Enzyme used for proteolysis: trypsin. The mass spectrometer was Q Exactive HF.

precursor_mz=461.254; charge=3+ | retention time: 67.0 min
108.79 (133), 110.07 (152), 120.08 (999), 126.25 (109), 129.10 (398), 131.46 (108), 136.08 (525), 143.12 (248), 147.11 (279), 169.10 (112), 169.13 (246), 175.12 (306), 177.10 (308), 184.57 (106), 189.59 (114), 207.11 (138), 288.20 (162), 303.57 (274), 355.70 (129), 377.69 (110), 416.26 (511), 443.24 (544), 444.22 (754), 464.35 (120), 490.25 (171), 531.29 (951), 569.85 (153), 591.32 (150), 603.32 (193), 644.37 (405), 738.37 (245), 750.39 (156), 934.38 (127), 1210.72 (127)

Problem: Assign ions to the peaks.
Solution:
m/z 120.08: F immonium
m/z 136.08: Y immonium
m/z 175.12: y1
m/z 288.20: y2
m/z 416.26: y3
m/z 531.29: y4
m/z 591.32: b5
m/z 644.37: y5
m/z 738.37: b6

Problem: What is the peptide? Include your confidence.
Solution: YKELGFLDQLR 0.98

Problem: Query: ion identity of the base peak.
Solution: The identity of the m/z 120.08 peak is F immonium: the immonium ion of phenylalanine.

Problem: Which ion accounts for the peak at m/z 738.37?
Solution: m/z 738.37 is labelled b6, which refers to the first 6 residues (YKELGF), charge 1+.

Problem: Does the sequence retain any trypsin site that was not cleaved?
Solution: The peptide has 1, after K2.